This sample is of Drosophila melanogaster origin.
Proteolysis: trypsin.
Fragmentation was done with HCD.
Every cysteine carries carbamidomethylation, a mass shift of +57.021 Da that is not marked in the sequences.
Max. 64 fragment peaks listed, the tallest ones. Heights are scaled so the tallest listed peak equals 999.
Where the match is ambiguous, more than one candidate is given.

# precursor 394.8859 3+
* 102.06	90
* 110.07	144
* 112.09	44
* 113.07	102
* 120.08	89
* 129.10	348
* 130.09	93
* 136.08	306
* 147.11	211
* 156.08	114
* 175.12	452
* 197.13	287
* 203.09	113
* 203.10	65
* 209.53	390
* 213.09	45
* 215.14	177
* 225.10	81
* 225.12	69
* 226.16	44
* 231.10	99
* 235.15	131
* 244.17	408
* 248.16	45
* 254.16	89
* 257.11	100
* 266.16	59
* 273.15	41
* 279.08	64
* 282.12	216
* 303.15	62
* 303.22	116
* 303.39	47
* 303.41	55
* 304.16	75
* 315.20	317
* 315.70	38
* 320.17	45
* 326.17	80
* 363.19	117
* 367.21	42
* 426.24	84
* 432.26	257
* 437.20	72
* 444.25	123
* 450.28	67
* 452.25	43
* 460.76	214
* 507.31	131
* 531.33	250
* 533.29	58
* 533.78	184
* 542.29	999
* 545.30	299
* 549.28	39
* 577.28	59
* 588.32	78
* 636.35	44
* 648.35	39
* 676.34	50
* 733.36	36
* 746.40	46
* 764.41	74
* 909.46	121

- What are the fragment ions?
  imm. E = 102.06, imm. R-NH3 = 112.09, imm. F = 120.08, imm. Y = 136.08, y1 = 175.12, a2 = 235.15, y4++ = 254.16, y2 = 303.22, y3 = 450.28, y7-NH3++ = 452.25, y7++ = 460.76, y4 = 507.31, y8-H2O++ = 533.29, y8-NH3++ = 533.78, y8++ = 542.29, int. YRQE = 577.28, y5 = 636.35, a5 = 648.35, b5 = 676.34, b6 = 733.36, y6-H2O = 746.40, y6 = 764.41

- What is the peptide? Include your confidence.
    VYRQEGFKR, firm